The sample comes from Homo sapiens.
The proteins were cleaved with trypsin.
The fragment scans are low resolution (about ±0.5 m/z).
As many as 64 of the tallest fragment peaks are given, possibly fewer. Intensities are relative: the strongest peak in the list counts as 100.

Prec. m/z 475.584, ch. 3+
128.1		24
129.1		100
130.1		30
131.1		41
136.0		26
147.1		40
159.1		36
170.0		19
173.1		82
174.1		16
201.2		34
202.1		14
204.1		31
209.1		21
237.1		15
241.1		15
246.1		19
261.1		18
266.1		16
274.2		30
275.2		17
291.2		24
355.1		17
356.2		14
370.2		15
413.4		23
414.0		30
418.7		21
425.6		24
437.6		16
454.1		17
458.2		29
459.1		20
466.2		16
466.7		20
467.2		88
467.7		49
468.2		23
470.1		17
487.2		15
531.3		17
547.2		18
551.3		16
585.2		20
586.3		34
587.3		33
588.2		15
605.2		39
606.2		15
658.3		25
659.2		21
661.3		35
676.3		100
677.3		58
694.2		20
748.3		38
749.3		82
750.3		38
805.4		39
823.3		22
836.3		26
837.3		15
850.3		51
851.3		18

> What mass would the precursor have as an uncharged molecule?
The calculation (m/z − 1.00728) × 3 returns 1423.730 Da.

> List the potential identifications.
ASSSGSKAEFIVGGK - 98%

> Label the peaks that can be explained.
y1-H2O (129.1) | a2 (131.1) | y1 (147.1) | b2 (159.1) | y2 (204.1) | y5++ (237.1) | b3 (246.1) | y3 (261.1) | b7 (605.2) | b7 isotope (606.2) | b8-H2O (658.3) | b8 (676.3) | b8 isotope (677.3) | y7 (749.3) | y7 isotope (750.3) | b9 (805.4)

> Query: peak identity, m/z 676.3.
The peak at m/z 676.3 comes from b8, that is, the first 8 residues (ASSSGSKA), charge 1+.